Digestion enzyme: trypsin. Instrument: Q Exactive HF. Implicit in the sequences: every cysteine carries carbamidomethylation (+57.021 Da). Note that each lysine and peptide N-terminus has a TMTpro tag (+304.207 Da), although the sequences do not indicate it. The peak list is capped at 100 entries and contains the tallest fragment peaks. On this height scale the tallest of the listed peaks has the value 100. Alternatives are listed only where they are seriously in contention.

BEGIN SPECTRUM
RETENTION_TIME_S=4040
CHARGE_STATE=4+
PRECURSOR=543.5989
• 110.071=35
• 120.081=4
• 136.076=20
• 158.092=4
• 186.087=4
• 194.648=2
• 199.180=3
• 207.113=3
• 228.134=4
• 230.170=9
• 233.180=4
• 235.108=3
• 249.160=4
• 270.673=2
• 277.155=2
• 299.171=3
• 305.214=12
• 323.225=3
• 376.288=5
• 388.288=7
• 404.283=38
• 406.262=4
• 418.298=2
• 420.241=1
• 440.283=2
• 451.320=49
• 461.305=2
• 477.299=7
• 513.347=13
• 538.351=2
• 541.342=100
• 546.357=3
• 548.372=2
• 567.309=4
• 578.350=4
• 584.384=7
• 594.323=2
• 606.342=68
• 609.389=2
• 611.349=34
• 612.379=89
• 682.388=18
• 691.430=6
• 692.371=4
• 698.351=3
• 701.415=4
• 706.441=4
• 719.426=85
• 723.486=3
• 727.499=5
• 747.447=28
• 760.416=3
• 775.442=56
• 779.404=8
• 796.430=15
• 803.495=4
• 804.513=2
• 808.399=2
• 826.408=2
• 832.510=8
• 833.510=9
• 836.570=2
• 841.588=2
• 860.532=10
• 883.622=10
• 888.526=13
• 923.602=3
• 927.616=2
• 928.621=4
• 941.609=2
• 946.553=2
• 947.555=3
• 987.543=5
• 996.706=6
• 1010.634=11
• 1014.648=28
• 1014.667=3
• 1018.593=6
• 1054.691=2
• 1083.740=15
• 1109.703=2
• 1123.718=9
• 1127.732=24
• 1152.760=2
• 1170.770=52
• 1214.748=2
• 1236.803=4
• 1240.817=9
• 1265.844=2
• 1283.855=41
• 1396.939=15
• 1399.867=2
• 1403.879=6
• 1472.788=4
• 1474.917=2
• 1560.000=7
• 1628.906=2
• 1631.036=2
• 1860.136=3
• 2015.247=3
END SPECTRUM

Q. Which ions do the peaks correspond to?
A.
* 451.32 = y_1 +K
* 883.62 = y_2 +K
* 996.71 = y_3 +L
* 1083.74 = y_4 +S
* 1170.77 = y_5 +S
* 1283.86 = y_6 +I
* 1396.94 = y_7 +I
* 1560.00 = y_8 +Y
* 1631.04 = y_9 +A
* 404.28 = b_1 +V
* 541.34 = b_2 +H
* 612.38 = b_3 +A
* 775.44 = b_4 +Y
* 888.53 = b_5 +I
* 1152.76 = y_5-H2O
* 1265.84 = y_6-H2O
* 376.29 = a_1
* 513.35 = a_2
* 584.38 = a_3
* 747.45 = a_4
* 860.53 = a_5
* 207.11 = int. AY-CO
* 235.11 = int. AY
* 249.16 = int. YI-CO
* 277.16 = int. YI
* 110.07 = imm(H)
* 136.08 = imm(Y)
* 305.21 = intact tag

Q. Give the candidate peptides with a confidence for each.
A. {"VHAYIISSLKK": "high"}
Further peaks fit a co-eluting peptide: DFMQPPASK, charge 3, m/z 543.64; its peaks: y_2 538.35, b_2 567.31, y_3 609.39, b_3 698.35, y_4 706.44, y_5 803.50, b_4 826.41